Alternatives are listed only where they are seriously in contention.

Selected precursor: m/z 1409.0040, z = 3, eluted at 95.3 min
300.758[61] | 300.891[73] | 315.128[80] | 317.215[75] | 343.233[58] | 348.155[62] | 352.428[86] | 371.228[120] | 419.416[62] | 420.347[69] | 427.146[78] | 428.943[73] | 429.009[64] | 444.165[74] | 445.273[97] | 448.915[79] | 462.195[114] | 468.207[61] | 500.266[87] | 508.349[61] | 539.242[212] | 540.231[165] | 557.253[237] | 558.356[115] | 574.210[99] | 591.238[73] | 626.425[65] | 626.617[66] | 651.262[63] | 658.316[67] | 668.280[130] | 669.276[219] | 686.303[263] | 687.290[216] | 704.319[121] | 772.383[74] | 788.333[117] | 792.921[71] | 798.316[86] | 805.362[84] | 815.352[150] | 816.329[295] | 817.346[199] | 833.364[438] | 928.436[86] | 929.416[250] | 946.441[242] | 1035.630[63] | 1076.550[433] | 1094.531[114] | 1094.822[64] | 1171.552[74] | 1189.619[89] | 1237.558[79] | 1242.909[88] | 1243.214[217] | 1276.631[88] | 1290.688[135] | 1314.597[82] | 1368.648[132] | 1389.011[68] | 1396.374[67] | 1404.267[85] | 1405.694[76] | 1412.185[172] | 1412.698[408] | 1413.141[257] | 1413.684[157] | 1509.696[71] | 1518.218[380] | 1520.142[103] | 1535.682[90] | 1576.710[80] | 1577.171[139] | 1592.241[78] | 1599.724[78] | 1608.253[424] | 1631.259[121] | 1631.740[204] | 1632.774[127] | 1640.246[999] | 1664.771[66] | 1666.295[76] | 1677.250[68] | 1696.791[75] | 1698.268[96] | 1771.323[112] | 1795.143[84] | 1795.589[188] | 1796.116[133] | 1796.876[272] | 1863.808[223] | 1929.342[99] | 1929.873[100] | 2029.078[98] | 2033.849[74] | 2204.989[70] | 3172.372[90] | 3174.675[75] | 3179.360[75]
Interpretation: ELENAEFIPM[Oxidation]PDSPSPLSAAFSESEKDTLPYEELQGLK (high)
Modified residues: oxidation on M10; Formula: C187H286N42O67S; Bonds covered: 16 of 37; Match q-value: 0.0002; Protein match: Serine/threonine-protein kinase Nek9 (NEK9, Q8TD19); Species: Homo sapiens; Measured neutral mass: 4223.990 Da
Explained peaks: 317.215 y3, 445.273 y4, 558.356 y5, 1076.550 y9, 1189.619 y10, 1290.688 y11, 1405.694 y12, 1171.552 y21^2+, 1276.631 y23^2+, 1368.648 y25^2+, 1412.185 y26^2+, 1518.218 y28^2+, 1640.246 y30^2+, 1696.791 y31^2+, 557.253 b5, 686.303 b6, 833.364 b7, 946.441 b8, 1631.259 y30-18^2+, 1631.740 y30-17^2+, 468.207 b4-18, 539.242 b5-18, 540.231 b5-17, 668.280 b6-18, 669.276 b6-17, 815.352 b7-18, 816.329 b7-17, 928.436 b8-18, 929.416 b8-17, 1509.696 b28-18^2+, 805.362 a7, 315.128 ENA internal, 444.165 ENAE internal, 462.195 NAEF internal, 1412.698 y26^2+ M+1

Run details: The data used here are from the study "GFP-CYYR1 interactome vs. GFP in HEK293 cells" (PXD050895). The sample analysed here came from Homo sapiens. Recorded for this sample: strain: HEK293; material: cell lysate; extract: GFP-Trap affinity pull-down. Cleaved with trypsin. The mass spectrometer used was Q Exactive HF-X, with HCD as the fragmentation method.